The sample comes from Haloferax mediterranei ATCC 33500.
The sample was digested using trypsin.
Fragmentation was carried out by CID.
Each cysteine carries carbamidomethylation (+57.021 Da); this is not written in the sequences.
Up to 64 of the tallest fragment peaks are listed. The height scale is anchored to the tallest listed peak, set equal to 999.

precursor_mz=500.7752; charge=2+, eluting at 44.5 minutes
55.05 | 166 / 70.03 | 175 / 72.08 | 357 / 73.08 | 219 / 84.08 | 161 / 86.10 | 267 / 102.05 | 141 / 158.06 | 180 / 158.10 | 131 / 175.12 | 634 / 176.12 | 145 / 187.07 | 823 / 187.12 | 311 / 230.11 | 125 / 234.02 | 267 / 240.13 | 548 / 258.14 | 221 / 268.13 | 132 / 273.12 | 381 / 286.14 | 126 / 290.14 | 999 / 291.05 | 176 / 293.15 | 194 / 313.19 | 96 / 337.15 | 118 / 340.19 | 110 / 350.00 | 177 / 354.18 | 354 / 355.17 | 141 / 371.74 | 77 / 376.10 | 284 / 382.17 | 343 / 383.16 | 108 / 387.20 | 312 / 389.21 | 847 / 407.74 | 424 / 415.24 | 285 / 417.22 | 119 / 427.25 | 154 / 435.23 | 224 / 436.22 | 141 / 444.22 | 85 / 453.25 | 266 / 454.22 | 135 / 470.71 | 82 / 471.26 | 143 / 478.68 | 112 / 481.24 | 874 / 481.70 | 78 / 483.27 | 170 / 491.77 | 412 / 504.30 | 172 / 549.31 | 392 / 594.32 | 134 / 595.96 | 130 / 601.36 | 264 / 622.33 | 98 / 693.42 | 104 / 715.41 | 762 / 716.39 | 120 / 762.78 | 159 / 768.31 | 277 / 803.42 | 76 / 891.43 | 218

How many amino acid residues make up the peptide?
9 residues.

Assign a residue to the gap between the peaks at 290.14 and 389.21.
The gap is 99.07, which matches valine (V), residue mass 99.07.

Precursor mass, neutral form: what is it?
It comes to 999.536 Da, via (m/z − 1.00728) × 2.

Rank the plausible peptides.
EGVNVLVDR
Estimated probability: 99%

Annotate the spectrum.
y1 (175.12); y2 (290.14); y3 (389.21); y5 (601.36); y6 (715.41); y7++ (407.74); b2 (187.07); b3 (286.14); y2-NH3 (273.12); y8-H2O++ (427.25); b3-H2O (268.13); b4-H2O (382.17); b4-NH3 (383.16); b5-H2O (481.24); b6-H2O (594.32); a3 (258.14); precursor-H2O++ (491.77); Imm-V (72.08); Imm-L/I (86.10)

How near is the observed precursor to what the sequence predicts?
The calculated m/z comes out at 500.7747, for an error of +0.9 ppm.

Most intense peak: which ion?
At m/z 290.14 the ion is y2, which denotes the last 2 residues (DR), charge 1+.